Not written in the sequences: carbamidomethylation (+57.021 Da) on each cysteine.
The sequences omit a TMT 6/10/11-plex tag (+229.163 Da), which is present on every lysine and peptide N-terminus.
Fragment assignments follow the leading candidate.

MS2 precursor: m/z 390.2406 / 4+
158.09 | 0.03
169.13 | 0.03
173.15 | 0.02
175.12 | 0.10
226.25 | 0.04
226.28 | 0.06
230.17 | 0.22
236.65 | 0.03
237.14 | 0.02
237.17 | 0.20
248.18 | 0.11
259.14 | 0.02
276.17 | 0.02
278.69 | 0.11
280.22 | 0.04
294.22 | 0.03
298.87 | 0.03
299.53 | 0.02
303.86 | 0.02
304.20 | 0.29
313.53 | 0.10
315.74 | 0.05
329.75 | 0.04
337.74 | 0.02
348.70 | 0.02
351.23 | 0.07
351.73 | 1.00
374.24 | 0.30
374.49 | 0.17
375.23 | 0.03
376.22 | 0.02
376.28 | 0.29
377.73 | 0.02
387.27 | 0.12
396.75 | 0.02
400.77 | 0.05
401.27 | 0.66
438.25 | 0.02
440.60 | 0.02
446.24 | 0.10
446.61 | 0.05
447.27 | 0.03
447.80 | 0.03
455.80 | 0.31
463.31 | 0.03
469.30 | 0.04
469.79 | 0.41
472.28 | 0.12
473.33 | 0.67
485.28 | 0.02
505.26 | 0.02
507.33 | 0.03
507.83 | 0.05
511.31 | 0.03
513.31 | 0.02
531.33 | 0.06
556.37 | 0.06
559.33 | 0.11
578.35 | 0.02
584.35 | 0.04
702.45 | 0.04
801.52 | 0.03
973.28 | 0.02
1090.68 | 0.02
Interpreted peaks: y1 +K at 376.28, y2 +P at 473.33, y2++ at 237.17, b1++ +K at 294.22, b2 +D at 702.45, b2++ at 351.73, b3 +V at 801.52, b3++ at 401.27, b4++ +H at 469.79, b4+++ at 313.53, y3-CH4SO at 556.37, precursor-CH4SO++++ at 374.24, tag ion at 230.17, precursor-CH4SO++++ isotope at 374.49
Best hit: KDVHM(+15.99)PK (prob. 99%)
Theoretical neutral mass: 1556.9317 Da; Mass error: +1.0 ppm; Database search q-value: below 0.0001

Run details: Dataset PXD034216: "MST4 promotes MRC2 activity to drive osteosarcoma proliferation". Species sampled: Homo sapiens. Experimental condition: strain: SaOS-2; material: osteosarcoma cells; tmt mix: MST4 overexpression and empty vector control, three replicates each. The protein sample was treated with trypsin for digestion. The instrument in this experiment was Orbitrap Fusion; ions were fragmented by HCD.